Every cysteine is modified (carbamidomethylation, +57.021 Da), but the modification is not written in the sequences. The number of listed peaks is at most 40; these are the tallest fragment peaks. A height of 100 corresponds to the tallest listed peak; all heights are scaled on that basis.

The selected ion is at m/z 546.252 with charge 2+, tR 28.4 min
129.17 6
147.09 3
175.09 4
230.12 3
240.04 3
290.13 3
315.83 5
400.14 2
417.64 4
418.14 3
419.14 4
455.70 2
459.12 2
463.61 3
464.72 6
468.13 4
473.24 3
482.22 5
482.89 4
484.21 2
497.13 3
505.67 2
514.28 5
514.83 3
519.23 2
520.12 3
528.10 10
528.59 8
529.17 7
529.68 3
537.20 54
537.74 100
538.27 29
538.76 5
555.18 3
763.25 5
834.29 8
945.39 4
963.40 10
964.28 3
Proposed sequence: QEASEKEDR
Confidence: secure, 99%
PTMs: none
Molecular formula: C42H70N14O20
Explained intensity: 35%
Bonds covered: 6 of 8
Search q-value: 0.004
Order not shown by the fragments: S4-K6
Assigned peaks: 175.09 y1, 230.12 a2, 240.04 b2-18, 290.13 y2, 417.64 y7^2, 419.14 y3, 482.22 y8^2, 528.10 b5-17, 537.20 p-18^2, 763.25 y6, 834.29 y7, 945.39 y8-18, 963.40 y8, 964.28 y8 M+1

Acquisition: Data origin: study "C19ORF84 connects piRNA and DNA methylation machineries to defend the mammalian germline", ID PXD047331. The sample is from Mus musculus. The protein sample was treated with trypsin for digestion. Instrument: Orbitrap Fusion Lumos; fragmentation: HCD. Fragments were measured at unit resolution, so match them within 0.5 m/z.